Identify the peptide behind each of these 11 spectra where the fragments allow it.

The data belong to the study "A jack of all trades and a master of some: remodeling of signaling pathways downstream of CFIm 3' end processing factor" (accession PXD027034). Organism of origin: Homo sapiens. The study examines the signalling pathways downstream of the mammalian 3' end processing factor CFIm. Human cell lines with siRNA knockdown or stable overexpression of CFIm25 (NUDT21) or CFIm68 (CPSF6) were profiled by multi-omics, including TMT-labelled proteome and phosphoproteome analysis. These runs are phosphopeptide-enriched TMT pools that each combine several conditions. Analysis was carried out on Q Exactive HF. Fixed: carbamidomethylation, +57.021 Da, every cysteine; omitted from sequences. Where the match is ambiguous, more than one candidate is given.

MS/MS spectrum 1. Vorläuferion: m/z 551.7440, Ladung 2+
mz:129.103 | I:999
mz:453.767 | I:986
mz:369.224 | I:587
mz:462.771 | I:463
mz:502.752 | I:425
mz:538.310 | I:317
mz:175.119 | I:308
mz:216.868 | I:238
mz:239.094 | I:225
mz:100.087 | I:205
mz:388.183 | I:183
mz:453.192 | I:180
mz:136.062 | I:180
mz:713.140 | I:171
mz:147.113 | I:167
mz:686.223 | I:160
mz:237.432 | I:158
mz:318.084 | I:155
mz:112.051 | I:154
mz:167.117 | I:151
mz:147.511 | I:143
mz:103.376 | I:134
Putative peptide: none found
Precursor neutral mass: 1101.473 Da

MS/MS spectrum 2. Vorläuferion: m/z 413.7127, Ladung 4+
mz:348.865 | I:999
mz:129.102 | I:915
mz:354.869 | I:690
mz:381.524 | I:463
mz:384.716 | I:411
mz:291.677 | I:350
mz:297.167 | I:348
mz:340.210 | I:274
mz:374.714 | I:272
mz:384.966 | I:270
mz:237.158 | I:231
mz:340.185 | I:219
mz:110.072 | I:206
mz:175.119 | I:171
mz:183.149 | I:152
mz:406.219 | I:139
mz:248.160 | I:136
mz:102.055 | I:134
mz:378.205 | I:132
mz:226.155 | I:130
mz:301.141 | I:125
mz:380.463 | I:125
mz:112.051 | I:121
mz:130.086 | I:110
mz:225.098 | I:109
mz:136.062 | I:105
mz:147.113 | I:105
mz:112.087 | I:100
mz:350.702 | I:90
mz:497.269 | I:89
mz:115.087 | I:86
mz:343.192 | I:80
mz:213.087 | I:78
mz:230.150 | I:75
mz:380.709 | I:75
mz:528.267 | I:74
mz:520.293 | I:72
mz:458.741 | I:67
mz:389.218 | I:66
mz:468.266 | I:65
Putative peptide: no confident match
Precursor neutral mass: 1650.822 Da

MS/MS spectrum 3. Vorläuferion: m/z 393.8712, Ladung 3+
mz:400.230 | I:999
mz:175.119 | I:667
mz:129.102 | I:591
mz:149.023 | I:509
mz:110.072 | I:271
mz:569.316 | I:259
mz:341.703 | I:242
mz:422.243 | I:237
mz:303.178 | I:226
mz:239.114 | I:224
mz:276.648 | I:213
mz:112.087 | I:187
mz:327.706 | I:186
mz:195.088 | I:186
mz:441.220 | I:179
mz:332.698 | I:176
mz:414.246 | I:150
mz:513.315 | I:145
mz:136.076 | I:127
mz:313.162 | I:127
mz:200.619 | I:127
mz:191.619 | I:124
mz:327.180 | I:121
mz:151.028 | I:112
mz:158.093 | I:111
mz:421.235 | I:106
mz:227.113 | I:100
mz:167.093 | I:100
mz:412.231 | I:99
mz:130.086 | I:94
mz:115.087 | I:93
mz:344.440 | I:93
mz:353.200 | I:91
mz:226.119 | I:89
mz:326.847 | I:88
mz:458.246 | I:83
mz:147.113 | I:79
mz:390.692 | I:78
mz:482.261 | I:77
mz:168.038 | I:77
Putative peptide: SRS[Phospho]QKLPQR
Assignment confidence: 75%
Also possible: S[Phospho]RSQKLPQR, 25%
The fragments leave the site open.
Precursor neutral mass: 1178.592 Da
Interpreted peaks for the first candidate: 112.087 is R-NH3 immonium; 158.093 is y1-NH3; 175.119 is y1; 200.619 is y3++; 226.119 is internal PQ; 227.113 is b2-NH3; 303.178 is y2; 313.162 is b3-H3PO4; 341.703 is b6-H3PO4++; 390.692 is b6++; 400.230 is y3; 441.220 is b4-H3PO4; 513.315 is y4; 569.316 is b5-H3PO4

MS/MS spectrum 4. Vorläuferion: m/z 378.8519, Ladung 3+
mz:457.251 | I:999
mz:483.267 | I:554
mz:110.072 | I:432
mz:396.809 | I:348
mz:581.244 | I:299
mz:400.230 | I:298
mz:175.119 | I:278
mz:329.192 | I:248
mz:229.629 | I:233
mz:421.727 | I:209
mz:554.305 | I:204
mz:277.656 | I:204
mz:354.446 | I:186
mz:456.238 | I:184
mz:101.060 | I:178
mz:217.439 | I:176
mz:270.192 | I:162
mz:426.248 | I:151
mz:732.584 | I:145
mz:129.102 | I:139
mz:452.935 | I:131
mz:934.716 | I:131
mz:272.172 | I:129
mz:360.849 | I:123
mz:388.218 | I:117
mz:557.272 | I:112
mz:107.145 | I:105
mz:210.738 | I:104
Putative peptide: S[Phospho]RSLGPGAGPR
Assignment confidence: 65%
Also possible: SRS[Phospho]LGPGAGPR, 35%
The fragments leave the site open.
Precursor neutral mass: 1133.534 Da
Interpreted peaks for the first candidate: 175.119 is y1; 272.172 is y2; 277.656 is y6++; 329.192 is y3; 400.230 is y4; 426.248 is b4-H3PO4; 457.251 is y5; 483.267 is b5-H3PO4; 554.305 is y6; 581.244 is b5

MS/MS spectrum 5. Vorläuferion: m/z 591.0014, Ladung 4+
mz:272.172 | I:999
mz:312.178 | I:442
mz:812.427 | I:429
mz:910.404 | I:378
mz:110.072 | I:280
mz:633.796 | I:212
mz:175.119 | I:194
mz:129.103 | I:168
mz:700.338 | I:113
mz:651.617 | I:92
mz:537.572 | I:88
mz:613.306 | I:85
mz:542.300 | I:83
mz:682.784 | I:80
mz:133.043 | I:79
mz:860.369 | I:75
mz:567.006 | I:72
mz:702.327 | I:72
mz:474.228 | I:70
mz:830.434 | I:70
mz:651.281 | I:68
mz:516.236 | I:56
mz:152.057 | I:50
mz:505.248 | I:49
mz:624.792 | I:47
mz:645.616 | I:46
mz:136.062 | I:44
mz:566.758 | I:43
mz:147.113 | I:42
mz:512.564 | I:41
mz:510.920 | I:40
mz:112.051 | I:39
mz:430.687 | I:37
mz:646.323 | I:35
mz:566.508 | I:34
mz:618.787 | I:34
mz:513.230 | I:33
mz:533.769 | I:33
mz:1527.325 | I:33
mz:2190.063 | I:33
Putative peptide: unassigned
Precursor neutral mass: 2359.976 Da

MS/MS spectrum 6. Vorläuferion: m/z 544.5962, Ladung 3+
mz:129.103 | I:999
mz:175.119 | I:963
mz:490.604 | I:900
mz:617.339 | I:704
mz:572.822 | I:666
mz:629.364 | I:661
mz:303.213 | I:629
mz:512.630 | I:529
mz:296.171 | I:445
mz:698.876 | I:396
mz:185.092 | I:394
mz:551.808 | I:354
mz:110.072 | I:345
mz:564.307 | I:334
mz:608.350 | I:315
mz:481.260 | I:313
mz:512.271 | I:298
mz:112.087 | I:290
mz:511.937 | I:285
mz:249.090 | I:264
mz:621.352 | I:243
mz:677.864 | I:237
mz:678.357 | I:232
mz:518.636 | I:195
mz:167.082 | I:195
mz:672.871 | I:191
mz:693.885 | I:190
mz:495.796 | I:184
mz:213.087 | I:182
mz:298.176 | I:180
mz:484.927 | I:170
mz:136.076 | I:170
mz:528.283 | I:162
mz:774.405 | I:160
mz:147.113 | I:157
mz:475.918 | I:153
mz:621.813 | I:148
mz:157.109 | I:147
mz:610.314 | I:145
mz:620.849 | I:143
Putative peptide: M[Oxidation]EITIRNS[Phospho]PYRR
Assignment confidence: 98%
Also possible: nothing close
Calculated monoisotopic mass: 1630.7651 Da
Precursor neutral mass: 1630.767 Da
Interpreted peaks: 112.087 is R-NH3 immonium; 136.076 is Y immonium; 157.109 is y1-H2O; 175.119 is y1; 213.087 is b2-CH4SO; 249.090 is a2; 296.171 is y4++; 511.937 is precursor-H3PO4+++; 512.271 is precursor-H3PO4+++ isotope; 572.822 is y9-H3PO4++; 621.813 is y9++; 629.364 is y10-H3PO4++; 678.357 is y10++; 693.885 is y11-H3PO4++; 774.405 is y6-H3PO4

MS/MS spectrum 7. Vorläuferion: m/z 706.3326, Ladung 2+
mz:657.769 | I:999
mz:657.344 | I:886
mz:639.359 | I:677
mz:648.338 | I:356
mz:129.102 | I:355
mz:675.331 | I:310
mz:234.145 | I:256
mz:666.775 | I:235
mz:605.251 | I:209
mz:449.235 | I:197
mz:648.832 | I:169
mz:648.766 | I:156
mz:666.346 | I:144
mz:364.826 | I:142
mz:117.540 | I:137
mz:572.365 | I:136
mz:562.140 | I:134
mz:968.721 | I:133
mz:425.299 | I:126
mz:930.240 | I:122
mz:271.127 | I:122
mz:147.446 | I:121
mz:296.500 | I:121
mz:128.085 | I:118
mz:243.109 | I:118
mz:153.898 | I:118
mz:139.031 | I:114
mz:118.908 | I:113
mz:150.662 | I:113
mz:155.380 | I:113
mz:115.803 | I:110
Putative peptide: none found
Precursor neutral mass: 1410.651 Da

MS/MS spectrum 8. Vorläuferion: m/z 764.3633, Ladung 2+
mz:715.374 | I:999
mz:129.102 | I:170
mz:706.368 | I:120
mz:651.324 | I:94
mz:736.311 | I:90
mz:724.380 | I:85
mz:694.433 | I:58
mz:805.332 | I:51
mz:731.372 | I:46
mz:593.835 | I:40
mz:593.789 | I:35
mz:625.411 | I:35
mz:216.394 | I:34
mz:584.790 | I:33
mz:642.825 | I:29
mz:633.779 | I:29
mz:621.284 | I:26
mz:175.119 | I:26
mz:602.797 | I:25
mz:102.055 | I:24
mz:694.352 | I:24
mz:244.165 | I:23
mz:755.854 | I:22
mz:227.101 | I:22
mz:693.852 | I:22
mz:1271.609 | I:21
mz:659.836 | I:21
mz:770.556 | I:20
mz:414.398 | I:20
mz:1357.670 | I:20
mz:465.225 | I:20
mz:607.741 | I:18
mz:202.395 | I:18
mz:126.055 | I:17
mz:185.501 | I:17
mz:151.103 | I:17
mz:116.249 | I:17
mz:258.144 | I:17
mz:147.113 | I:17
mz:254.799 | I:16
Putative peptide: no confident match
Precursor neutral mass: 1526.712 Da

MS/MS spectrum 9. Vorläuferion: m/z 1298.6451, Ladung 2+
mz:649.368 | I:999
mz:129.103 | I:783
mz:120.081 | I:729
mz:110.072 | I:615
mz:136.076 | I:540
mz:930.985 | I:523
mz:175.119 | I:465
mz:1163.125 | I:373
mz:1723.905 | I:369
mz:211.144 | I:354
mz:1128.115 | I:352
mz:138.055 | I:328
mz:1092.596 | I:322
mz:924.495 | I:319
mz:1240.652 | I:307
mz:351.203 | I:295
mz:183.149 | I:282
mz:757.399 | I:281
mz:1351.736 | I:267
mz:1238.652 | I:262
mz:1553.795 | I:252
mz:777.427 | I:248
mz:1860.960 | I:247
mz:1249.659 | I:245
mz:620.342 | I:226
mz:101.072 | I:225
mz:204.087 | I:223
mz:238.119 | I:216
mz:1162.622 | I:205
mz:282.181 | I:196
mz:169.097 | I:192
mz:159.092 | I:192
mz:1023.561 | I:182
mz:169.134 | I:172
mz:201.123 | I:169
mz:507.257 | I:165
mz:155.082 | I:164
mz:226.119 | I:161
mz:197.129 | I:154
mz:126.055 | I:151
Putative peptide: S[Phospho]SSAPLIHGLSDLSQVFQPYTLR
Assignment confidence: 70%
Also possible: SSS[Phospho]APLIHGLSDLSQVFQPYTLR, 25%
The fragments leave the site open.
Precursor neutral mass: 2595.276 Da
Interpreted peaks for the first candidate: 101.072 is Q immonium; 110.072 is H immonium; 120.081 is F immonium; 136.076 is Y immonium; 169.097 is internal AP; 175.119 is y1; 183.149 is internal PL-CO; 201.123 is internal LS; 211.144 is internal PL; 226.119 is internal QP; 282.181 is internal APL; 649.368 is y5; 777.427 is y6; 924.495 is y7; 930.985 is y16++; 1023.561 is y8; 1092.596 is y19++; 1128.115 is y20++; 1163.125 is y21-NH3++; 1238.652 is y10; 1249.659 is precursor-H3PO4++; 1351.736 is y11; 1553.795 is y13; 1723.905 is y15; 1860.960 is y16

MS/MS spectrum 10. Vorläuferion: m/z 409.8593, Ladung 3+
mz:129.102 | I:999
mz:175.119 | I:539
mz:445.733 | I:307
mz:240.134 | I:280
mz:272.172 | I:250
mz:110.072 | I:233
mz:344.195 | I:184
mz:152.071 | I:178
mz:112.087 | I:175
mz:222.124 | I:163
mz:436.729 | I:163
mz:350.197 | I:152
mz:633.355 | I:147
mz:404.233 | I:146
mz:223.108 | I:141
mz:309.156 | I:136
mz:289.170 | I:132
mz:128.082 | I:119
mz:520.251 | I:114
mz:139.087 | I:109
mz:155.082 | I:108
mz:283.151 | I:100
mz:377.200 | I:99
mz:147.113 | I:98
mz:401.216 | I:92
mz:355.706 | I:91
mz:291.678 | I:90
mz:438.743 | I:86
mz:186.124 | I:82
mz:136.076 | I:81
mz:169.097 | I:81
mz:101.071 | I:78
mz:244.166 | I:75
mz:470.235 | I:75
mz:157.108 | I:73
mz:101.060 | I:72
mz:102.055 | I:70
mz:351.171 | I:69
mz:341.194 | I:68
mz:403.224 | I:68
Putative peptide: RT[Phospho]VPT[Phospho]LQPR
Assignment confidence: 99%
Also possible: nothing close
Calculated monoisotopic mass: 1226.5574 Da
Precursor neutral mass: 1226.556 Da
Interpreted peaks: 101.071 is Q immonium; 112.087 is R-NH3 immonium; 157.108 is y1-H2O; 175.119 is y1; 272.172 is y2; 309.156 is b5-H3PO4++; 377.200 is precursor-H3PO4+++; 436.729 is y7-H2O++; 445.733 is y7++

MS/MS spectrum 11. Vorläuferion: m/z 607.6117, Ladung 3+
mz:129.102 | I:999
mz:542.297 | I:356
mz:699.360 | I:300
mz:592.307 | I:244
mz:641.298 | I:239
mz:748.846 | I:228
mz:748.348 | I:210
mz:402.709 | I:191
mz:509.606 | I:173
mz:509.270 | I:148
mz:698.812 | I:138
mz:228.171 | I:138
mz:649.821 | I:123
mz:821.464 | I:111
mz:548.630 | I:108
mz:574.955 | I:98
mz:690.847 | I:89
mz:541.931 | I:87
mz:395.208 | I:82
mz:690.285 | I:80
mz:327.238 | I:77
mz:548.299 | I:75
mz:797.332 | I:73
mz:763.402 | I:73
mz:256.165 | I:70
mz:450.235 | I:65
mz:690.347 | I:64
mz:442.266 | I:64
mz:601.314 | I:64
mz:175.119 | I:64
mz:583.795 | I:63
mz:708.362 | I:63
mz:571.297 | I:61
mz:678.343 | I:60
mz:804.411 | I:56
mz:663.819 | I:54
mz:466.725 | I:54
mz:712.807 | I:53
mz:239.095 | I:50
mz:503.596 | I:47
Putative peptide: unassigned
Precursor neutral mass: 1819.813 Da